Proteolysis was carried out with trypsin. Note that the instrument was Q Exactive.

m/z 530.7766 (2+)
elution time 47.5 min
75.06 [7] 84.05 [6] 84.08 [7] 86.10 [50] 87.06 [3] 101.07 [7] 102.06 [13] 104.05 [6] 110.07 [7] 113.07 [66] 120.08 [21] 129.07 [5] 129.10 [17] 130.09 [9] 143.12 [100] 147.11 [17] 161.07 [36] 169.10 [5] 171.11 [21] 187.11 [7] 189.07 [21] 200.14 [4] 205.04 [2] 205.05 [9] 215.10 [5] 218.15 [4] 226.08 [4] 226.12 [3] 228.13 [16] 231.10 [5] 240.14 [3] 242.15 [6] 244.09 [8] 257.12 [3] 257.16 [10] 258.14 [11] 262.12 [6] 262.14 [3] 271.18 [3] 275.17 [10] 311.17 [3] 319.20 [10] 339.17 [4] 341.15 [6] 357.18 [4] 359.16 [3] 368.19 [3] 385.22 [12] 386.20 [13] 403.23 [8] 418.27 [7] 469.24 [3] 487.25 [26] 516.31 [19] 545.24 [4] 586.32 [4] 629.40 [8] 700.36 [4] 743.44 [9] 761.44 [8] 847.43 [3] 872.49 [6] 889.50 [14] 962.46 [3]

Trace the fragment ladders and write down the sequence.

For precursor m/z 530.7766 and charge 2+: neutral mass 1059.539 Da.

From a start of water plus a proton (19.018), the y ions read from the C-terminal end:
y1 147.11: +128.09 = K
y2 275.17: +128.06 = Q
y3 403.23: +128.06 = Q
y4 516.31: +113.08 = L/I
y5 629.40: +113.09 = L/I
y6 743.44: +114.04 = N
y7 872.49: +129.05 = E
Difference between MH+ and the last y ion: 188.06 = possibly G + M (order not shown)

b ions, from the N-terminus, starting at a proton (1.007):
b2 189.07: +188.06 = possibly G + M, or S + T (order not shown)
b 545.24: +356.17 = a stretch that the mass alone does not identify

These steps get as far as [188.06 Da]ENLLQQK, leaving the gaps open. L stands for leucine or isoleucine, which have the same mass.

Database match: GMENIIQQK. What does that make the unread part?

GM weighs 188.062, for the gap of 188.06.
Calculated mass 1059.538 Da; observed 1059.539 Da.

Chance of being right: 0.99
Ion assignments: y1 +K 147.11, y2 +Q 275.17, y3 +Q 403.23, y4 +I 516.31, y5 +I 629.40, y6 +N 743.44, y7 +E 872.49, b2 +GM 189.07, b5 +ENI 545.24, y1-H2O 129.10, y1-NH3 130.09, y2-H2O 257.16, y2-NH3 258.14, y3-H2O 385.22, y3-NH3 386.20, a2 161.07, internal-ENI-H2O 339.17, internal-ENI 357.18, Imm-E-H2O 84.05, Imm-K-NH3 84.08, Imm-L/I 86.10, Imm-N 87.06, Imm-Q 101.07, Imm-E 102.06, Imm-M 104.05